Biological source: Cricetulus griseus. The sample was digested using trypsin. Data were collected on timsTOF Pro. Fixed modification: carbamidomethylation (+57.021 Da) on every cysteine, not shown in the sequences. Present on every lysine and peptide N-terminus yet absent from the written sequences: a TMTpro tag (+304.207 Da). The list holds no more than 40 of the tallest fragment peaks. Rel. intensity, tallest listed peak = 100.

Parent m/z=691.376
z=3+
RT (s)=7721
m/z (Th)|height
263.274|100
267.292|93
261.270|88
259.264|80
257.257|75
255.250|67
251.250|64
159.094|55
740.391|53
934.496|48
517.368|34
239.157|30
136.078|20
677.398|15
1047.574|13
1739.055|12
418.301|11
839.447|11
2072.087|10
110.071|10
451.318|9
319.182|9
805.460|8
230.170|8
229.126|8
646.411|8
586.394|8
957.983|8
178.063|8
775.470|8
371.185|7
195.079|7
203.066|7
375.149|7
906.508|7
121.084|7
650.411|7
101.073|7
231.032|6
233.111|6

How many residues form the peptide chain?
The peptide is 11 residues long.

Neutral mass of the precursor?
Subtract 1.00728 from the m/z and multiply the result by 3: 2071.106 Da.

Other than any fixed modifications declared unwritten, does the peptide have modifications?
No modification to report.

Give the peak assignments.
  451.318 y1 +K
  740.391 y3 +CE
  839.447 y4 +V
  418.301 b1 +L
  517.368 b2 +V
  677.398 b3 +C
  805.460 b4 +Q
  934.496 b5 +E
  1047.574 b6 +L
  159.094 W immonium

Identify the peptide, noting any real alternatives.
LVCQELWVCEK (0.99)

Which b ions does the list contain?
b1, b2, b3, b4, b5 and b6.

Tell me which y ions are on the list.
y1, y3 and y4.

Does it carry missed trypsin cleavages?
None were missed.